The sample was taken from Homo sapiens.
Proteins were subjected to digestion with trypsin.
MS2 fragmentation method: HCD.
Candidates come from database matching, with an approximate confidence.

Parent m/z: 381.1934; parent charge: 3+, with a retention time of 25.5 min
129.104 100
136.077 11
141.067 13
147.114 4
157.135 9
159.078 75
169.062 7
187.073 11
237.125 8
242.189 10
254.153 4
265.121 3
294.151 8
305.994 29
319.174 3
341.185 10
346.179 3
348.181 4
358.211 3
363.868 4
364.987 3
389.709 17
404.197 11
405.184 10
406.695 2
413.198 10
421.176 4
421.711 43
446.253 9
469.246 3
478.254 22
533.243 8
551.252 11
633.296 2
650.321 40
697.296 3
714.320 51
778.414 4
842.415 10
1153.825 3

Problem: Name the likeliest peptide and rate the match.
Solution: DAIKYEQM[+15.9949]K
ID confidence: 0.99

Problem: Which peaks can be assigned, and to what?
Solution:
m/z 129.104: y1-18
m/z 136.077: imm(Y)
m/z 147.114: y1
m/z 159.078: a2
m/z 169.062: b2-18
m/z 187.073: b2
m/z 242.189: int IK
m/z 294.151: y2
m/z 319.174: y7^3+
m/z 358.211: y3-64
m/z 389.709: y6-64^2+
m/z 404.197: y3-18
m/z 405.184: y3-17
m/z 413.198: y6-17^2+
m/z 421.176: int YEQ
m/z 421.711: y6^2+
m/z 446.253: y7-64^2+
m/z 469.246: y7-18^2+
m/z 478.254: y7^2+
m/z 533.243: y4-18
m/z 551.252: y4
m/z 650.321: y5-64
m/z 697.296: y5-17
m/z 714.320: y5
m/z 778.414: y6-64
m/z 842.415: y6